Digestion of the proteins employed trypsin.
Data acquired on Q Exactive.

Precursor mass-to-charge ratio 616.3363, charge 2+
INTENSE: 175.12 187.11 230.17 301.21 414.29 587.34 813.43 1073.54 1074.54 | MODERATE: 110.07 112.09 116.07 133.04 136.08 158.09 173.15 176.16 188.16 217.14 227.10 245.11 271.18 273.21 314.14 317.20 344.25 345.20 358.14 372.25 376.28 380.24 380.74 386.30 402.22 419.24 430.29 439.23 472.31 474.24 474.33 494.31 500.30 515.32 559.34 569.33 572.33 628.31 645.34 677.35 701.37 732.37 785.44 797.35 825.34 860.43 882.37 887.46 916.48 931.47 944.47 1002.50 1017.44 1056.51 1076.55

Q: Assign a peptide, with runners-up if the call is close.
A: [+229.1629]-AAQSPEMIR
Confidence: 99%

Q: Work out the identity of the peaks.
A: 112.09 (imm(R-NH3)), 158.09 (y1-NH3+), 175.12 (y1+), 230.17 (whole tag), 271.18 (y2-NH3+), 273.21 (a1+), 301.21 (b1+), 314.14 (int. SPE), 344.25 (a2+), 358.14 (int. PEM), 372.25 (b2+), 402.22 (y3-NH3+), 419.24 (y3+), 472.31 (a3+), 500.30 (b3+), 559.34 (a4+), 569.33 (b4-H2O+), 587.34 (b4+), 628.31 (y5-NH3+), 645.34 (y5+), 732.37 (y6+), 785.44 (a6+), 813.43 (b6+), 860.43 (y7+), 916.48 (a7+), 931.47 (y8+), 944.47 (b7+)

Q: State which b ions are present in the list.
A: b1, b2, b3, b4, b6 and b7.

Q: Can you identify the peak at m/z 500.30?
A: The signal at m/z 500.30 corresponds to b3+, namely the first 3 residues (AAQ), charge 1+.